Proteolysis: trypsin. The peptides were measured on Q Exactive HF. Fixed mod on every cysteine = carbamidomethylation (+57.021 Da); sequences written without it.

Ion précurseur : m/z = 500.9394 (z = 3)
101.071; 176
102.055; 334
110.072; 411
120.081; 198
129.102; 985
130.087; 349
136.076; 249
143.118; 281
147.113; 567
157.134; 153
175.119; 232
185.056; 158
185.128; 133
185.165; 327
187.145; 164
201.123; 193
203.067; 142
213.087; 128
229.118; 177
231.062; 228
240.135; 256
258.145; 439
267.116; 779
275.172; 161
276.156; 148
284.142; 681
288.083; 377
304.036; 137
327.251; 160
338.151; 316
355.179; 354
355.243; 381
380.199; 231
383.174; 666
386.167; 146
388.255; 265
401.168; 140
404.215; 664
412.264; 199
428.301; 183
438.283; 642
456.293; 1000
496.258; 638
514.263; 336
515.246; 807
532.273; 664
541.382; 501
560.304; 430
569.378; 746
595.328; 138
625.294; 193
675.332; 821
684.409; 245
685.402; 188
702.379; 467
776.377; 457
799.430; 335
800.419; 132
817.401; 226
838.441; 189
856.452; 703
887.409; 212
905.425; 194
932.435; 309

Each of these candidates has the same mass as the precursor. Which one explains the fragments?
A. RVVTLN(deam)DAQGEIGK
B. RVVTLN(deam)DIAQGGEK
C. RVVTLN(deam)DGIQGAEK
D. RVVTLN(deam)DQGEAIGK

C.

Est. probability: 99%
Annotation: 101.071 = imm. Q, 102.055 = imm. E, 120.081 = b2-17^2, 129.102 = y1-18, 130.087 = y1-17, 147.113 = y1, 201.123 = int VT, 203.067 = int N(deam)D-28, 229.118 = int LN(deam), 231.062 = int N(deam)D, 258.145 = y2-18, 276.156 = y2, 288.083 = int N(deam)DG, 327.251 = a3, 355.243 = b3, 386.167 = int QGAE, 401.168 = int LN(deam)DG, 404.215 = y4, 428.301 = a4, 438.283 = b4-18, 456.293 = b4, 514.263 = y5-18, 515.246 = y5-17, 532.273 = y5, 541.382 = a5, 569.378 = b5, 684.409 = b6, 702.379 = y7, 799.430 = b7, 817.401 = y8, 838.441 = b8-18, 856.452 = b8, 932.435 = y9